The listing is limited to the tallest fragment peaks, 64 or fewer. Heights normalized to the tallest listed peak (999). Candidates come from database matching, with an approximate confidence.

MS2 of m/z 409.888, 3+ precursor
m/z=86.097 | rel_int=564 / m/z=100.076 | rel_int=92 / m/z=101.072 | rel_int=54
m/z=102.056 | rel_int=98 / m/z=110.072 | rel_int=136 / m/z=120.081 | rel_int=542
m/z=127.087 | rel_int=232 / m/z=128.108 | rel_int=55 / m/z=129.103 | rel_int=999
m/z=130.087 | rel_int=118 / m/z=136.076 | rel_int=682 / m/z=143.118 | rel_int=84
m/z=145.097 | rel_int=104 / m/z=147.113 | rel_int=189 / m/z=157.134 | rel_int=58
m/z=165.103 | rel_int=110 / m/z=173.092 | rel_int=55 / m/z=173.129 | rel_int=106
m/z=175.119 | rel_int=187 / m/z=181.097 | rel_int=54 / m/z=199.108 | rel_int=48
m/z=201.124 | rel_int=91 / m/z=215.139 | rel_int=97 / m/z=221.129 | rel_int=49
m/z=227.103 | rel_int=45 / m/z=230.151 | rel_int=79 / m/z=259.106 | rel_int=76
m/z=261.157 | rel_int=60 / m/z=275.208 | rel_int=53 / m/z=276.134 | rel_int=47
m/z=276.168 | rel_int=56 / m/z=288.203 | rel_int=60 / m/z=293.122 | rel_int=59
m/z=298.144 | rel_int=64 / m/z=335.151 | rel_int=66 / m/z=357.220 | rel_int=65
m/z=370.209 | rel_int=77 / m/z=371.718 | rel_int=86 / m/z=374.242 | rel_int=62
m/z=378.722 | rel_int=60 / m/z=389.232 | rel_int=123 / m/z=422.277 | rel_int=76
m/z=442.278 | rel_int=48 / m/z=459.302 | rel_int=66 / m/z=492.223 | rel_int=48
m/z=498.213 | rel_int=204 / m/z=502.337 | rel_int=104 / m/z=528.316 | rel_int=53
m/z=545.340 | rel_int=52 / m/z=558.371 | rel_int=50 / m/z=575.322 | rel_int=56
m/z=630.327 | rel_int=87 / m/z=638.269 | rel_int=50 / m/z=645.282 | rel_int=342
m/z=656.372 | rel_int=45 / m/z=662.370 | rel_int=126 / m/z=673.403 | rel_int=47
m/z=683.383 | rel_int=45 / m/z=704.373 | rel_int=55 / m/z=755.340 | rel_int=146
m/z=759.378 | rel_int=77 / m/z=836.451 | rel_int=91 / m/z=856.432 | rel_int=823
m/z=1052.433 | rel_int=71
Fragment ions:
147.113 y1
759.378 y7
856.432 y8
201.124 b2
129.103 y1-H2O
130.087 y1-NH3
173.129 a2
370.209 int. TK[Carbamyl]P
492.223 int. PEAGH
102.056 imm. E
110.072 imm. H
120.081 imm. F
Potential peptides:
#1 VTK[Carbamyl]PEAGHFAK	doubtful
Observed mass: 1226.642 Da

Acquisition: The sample is from Enterobacter cloacae. Experimental condition: strain: ATCC 23355; material: cell lysate; extract: streptavidin enrichment of click-labelled proteins. Peptides were produced with trypsin as the protease. The instrument used was Q Exactive Plus. Fragment m/z values are singly charged equivalents where a charge could be assigned, and as recorded otherwise.